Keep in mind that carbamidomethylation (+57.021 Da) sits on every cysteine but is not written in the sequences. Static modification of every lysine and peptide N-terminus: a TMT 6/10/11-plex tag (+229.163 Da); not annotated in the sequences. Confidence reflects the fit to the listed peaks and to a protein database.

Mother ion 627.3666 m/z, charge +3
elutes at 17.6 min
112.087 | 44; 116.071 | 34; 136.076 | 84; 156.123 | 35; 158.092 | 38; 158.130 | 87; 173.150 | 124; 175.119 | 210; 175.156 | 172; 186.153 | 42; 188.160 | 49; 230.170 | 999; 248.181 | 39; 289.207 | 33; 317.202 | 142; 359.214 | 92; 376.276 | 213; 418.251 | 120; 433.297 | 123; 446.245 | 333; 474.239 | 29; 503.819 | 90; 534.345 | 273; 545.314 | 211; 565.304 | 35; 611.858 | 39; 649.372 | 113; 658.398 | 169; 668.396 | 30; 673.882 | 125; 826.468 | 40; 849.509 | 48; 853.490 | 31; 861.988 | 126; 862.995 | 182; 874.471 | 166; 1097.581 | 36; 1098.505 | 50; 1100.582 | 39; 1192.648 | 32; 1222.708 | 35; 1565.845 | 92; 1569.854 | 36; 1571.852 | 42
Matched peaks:
376.276: y1 +K
433.297: y2 +G
534.345: y3 +T
649.372: y4 +D
503.819: y5^2 +K
1222.708: y7 +TD
611.858: y7^2
668.396: y8^2 +I
317.202: b1 +S
446.245: b2 +E
545.314: b3 +V
658.398: b4 +I
874.471: b6 +TD
673.882: b8^2 +KD
289.207: a1
418.251: a2
230.170: cleaved tag
Rank 1: SEVITDKDTGK
Posterior probability: 99%
Other possibilities: none
Mods: only the fixed ones
Chemical formula: C73[13C]12H145N16[15N]3O27
Theoretical neutral mass: 1879.0871 Da
Taxon: Danio rerio
Observed mass: 1879.078 Da
Order taken from the database: T5-D6

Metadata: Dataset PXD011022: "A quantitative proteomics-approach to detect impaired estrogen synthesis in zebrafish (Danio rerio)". The material is from Danio rerio. Sample details: material: testis; time: 21 days exposure. Cleaved with trypsin. What were the spectra measured on? Q Exactive.